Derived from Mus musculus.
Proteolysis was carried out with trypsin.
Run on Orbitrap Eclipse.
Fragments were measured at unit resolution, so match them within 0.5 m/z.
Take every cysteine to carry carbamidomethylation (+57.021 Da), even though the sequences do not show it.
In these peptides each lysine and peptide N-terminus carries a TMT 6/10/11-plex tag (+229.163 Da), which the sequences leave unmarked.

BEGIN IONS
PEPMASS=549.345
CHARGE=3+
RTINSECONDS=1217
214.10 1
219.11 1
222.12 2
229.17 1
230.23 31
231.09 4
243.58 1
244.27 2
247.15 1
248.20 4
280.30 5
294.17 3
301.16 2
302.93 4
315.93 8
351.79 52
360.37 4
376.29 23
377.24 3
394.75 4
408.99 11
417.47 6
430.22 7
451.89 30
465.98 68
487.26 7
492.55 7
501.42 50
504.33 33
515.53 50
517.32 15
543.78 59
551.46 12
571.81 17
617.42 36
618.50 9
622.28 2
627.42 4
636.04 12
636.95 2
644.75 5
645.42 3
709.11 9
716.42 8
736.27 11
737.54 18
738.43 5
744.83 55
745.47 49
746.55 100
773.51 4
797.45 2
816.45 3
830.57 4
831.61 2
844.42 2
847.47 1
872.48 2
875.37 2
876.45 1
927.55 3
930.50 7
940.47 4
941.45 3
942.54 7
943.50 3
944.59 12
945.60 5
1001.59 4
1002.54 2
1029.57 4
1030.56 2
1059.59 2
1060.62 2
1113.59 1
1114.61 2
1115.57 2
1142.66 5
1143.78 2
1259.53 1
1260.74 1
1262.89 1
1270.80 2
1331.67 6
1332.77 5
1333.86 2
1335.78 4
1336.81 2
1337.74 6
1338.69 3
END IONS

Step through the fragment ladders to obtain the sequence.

The precursor at m/z 549.345, charge 3+, has a neutral mass of 1645.013 Da.

From the C-terminus, the y series, with water plus one proton (19.018) as its origin:
y1 376.29: +357.27 = K(+229.16)
y2 504.33: +128.04 = Q
y3 617.42: +113.09 = L/I
y4 716.42: +99.00 = V
y5 830.57: +114.15 = N
y6 944.59: +114.02 = N
y7 1059.59: +115.00 = D
Difference between MH+ and the last y ion: 586.43 = K(+229.16) with the terminal +229.16

b series, N-terminal residue first, counted from a proton (1.007):
b ion 816.45: +815.44 = a gap of unknown composition
b ion 930.50: +114.05 = N
b ion 1029.57: +99.07 = V
b ion 1142.66: +113.09 = L/I
b ion 1270.80: +128.14 = Q
(MH+ - H2O) less the final b ion: 357.21 = K(+229.16)

Calculated mass 1645.013 Da; matched peptide KDNNVLQK. The steps do not tell L from I, so the letters chosen there are not shown by the ladders.

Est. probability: 0.99
Fragment assignments:
m/z 294.17: b1(2+)
m/z 351.79: b2(2+)
m/z 376.29: y1
m/z 377.24: y1+i
m/z 408.99: b3(2+)
m/z 465.98: b4(2+)
m/z 487.26: y2-NH3
m/z 504.33: y2
m/z 515.53: b5(2+)
m/z 571.81: b6(2+)
m/z 617.42: y3
m/z 618.50: y3+i
m/z 636.04: b7(2+)
m/z 716.42: y4
m/z 816.45: b3
m/z 830.57: y5
m/z 831.61: y5+i
m/z 927.55: y6-NH3
m/z 930.50: b4
m/z 944.59: y6
m/z 945.60: y6+i
m/z 1029.57: b5
m/z 1030.56: b5+i
m/z 1059.59: y7
m/z 1060.62: y7+i
m/z 1142.66: b6
m/z 1143.78: b6+i
m/z 1270.80: b7